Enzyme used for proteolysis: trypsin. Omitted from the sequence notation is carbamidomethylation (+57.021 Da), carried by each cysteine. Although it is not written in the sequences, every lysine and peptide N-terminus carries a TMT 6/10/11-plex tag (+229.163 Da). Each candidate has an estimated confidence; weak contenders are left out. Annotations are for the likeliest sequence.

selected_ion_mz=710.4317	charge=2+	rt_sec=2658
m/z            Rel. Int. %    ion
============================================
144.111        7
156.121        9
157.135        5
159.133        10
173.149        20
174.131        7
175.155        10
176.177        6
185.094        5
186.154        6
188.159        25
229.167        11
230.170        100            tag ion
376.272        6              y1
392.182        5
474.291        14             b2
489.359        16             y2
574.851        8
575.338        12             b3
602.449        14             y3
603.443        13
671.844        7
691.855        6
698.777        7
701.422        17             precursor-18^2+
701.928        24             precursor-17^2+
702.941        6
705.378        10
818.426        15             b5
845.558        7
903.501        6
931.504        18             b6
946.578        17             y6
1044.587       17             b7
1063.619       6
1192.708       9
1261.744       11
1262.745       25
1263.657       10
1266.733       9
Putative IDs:
1) PFTENLIK	very strong
PTMs: only the fixed ones
Chemical formula: C61[13C]8H112N12[15N]2O17
Precursor mass error: -3.6 ppm
Cleavages seen: 5 of 7
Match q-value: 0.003